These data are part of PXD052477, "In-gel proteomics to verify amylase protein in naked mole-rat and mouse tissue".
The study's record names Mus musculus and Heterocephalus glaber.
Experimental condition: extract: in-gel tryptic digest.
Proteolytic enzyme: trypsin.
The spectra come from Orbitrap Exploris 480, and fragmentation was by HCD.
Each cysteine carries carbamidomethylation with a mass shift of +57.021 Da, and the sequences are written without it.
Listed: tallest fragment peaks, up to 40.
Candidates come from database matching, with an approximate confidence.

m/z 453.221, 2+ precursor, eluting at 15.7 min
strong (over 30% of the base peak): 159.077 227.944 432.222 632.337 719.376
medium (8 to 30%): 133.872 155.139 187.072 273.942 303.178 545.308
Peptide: DASSLEGAR
Certainty: almost certain, 99%
Mods: none
Theoretical neutral mass: 904.4250 Da
Bonds covered: 5 of 8
Order not fixed by the main ion series: D1-A2, G7-R9
Annotated peaks:
- y3 +GAR, 303.178
- y4 +E, 432.222
- y5 +L, 545.308
- y6 +S, 632.337
- y7 +S, 719.376
- b2 +DA, 187.072
- a2, 159.077